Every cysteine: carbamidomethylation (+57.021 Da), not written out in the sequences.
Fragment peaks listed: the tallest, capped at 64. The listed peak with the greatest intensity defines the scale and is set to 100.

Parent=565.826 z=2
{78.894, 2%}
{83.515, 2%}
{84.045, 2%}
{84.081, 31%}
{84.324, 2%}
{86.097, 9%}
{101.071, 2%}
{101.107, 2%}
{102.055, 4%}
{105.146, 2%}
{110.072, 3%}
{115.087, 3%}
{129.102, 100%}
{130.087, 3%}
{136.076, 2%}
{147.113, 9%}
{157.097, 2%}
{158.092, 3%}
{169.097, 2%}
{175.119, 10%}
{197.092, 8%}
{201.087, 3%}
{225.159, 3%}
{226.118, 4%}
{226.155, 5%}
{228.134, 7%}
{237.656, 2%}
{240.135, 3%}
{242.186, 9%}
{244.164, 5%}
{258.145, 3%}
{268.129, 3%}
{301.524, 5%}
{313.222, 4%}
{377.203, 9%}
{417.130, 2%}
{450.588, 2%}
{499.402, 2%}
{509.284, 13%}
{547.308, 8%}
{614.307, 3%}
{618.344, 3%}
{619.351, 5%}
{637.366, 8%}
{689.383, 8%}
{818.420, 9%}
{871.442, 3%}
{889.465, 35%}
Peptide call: LKAEAAGLTEK, confident
PTMs: none
Calculated mass: 1129.6343 Da
Bond coverage: 8 of 10
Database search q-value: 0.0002
Source protein: SPFH domain-containing protein (OGH68_19890, A0ABY6I940)
Position in protein: 504-514
Organism: Streptomyces peucetius
Neutral mass: 1129.637 Da
Peak assignments:
| m/z | ion |
|---|---|
| 84.045 | immonium E-H2O |
| 84.081 | immonium K-NH3 |
| 86.097 | immonium L/I |
| 101.107 | immonium K |
| 102.055 | immonium E |
| 129.102 | y1-H2O |
| 130.087 | y1-NH3 |
| 147.113 | y1 |
| 225.159 | b2-NH3 |
| 242.186 | b2 |
| 258.145 | y2-H2O |
| 313.222 | b3 |
| 377.203 | y3 |
| 509.284 | y10++ |
| 547.308 | y5 |
| 618.344 | y6 |
| 689.383 | y7 |
| 818.420 | y8 |
| 889.465 | y9 |

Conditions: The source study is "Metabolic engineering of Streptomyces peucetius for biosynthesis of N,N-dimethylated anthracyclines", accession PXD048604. Source organism: Streptomyces peucetius subsp. caesius. Protease for the digest: trypsin. Instrument: Q Exactive HF (fragmentation by HCD).